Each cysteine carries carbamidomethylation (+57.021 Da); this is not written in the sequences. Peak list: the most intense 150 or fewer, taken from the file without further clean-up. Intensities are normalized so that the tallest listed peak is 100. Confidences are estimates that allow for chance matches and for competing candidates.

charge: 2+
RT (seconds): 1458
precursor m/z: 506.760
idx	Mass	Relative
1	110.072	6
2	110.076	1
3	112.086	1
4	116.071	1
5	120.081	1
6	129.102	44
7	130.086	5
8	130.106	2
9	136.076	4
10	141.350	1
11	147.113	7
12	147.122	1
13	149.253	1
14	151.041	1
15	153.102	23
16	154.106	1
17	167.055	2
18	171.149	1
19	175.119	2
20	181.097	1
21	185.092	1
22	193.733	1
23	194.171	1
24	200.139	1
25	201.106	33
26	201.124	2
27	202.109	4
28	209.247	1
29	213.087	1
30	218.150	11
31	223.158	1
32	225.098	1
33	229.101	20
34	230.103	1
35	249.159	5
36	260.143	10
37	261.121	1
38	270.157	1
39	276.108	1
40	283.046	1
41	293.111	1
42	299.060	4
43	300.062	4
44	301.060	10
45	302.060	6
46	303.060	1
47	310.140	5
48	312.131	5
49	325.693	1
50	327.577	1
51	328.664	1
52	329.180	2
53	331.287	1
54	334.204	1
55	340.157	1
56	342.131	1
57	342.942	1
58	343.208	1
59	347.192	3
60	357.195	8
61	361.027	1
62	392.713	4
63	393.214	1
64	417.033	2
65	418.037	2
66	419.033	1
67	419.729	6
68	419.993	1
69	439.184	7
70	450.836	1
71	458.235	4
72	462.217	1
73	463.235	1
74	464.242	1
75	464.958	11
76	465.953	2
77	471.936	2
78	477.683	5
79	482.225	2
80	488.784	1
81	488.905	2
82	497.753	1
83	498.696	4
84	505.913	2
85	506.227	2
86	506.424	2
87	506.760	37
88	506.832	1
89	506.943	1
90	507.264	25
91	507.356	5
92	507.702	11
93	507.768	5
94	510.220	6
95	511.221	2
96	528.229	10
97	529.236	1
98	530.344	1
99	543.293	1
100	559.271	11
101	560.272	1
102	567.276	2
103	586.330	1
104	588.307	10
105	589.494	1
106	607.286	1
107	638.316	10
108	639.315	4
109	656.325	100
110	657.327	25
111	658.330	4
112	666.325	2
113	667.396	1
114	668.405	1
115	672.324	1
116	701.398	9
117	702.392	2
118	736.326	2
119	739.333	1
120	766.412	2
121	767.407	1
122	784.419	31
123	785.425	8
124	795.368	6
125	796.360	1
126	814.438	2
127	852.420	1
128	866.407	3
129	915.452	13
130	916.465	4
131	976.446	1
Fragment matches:
y1 +K: 147.11
y2 +A: 218.15
y3 +E: 347.19
y4 +D: 462.22
y5 +P: 559.27
y6 +P: 656.33
y6++: 328.66
y7 +K: 784.42
y7++: 392.71
y8 +M: 915.45
y8++: 458.24
b2 +PM: 229.10
b3 +K: 357.20
b6 +PPD: 666.33
b7 +E: 795.37
b8 +A: 866.41
y1-H2O: 129.10
y1-NH3: 130.09
y2-H2O: 200.14
y2-NH3: 201.12
y3-H2O: 329.18
y6-H2O: 638.32
y7-H2O: 766.41
a2: 201.11
precursor-H2O++: 497.75
precursor++: 506.76
internal PD-CO: 185.09
internal PD: 213.09
internal MK: 260.14
internal PPD: 310.14
internal PDE: 342.13
internal PPDE: 439.18
internal PPDEA: 510.22
y1-H2O 13C: 130.11
a2 13C: 202.11
b2 13C: 230.10
y7++ 13C: 393.21
precursor++ 13C: 507.26
precursor++ 13C2: 507.77
internal PPDEA 13C: 511.22
y5 13C: 560.27
y6-H2O 13C: 639.32
y6 13C: 657.33
y6 13C2: 658.33
y7 13C: 785.43
Match: PMKPPDEAK (0.99)
Modifications: none; Chemical formula: C44H73N11O14S; Calculated monoisotopic mass: 1011.5059 Da; Intensity explained: 68%; Backbone bonds with an ion: 8 of 8; Organism: Homo sapiens; Order taken from the database: none

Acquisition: Sample species: Homo sapiens. Tandem mass spectra were obtained by HCD.